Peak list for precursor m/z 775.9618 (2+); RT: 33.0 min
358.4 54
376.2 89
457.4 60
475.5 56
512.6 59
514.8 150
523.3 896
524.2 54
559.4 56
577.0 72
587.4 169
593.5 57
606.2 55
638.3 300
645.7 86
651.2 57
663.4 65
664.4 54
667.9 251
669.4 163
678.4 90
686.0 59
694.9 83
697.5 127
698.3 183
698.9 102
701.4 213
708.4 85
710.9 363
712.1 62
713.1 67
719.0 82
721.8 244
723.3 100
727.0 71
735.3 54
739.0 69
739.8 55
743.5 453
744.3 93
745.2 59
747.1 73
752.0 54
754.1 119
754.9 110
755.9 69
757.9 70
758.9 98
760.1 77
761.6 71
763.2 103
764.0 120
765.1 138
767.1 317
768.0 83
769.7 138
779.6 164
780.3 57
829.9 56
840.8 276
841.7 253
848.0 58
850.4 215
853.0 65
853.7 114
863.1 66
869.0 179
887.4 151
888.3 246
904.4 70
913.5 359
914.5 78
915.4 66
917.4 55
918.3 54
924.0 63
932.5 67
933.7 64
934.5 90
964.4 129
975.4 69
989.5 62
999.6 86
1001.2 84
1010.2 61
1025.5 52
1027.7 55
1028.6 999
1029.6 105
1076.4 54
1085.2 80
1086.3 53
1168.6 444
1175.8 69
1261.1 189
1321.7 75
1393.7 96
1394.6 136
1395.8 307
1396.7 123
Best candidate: [+229.1629]-K[+229.1629]NPDDFK[+229.1629] - favoured
Measured neutral mass: 1549.909 Da
Interpreted peaks: {"376.2": "y1", "514.8": "b5^2+", "523.3": "y2", "524.2": "y2 M+1", "559.4": "a1", "587.4": "b1", "638.3": "y3", "701.4": "b2", "735.3": "y4-18", "767.1": "precursor-18^2+", "850.4": "y5", "913.5": "b4", "914.5": "b4 M+1", "964.4": "y6", "1028.6": "b5", "1029.6": "b5 M+1"}

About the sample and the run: The origin of the sample is Homo sapiens. Digestion protease: trypsin. Data were collected with CID fragmentation on Orbitrap Fusion. The fragment scans are low resolution (about ±0.5 m/z).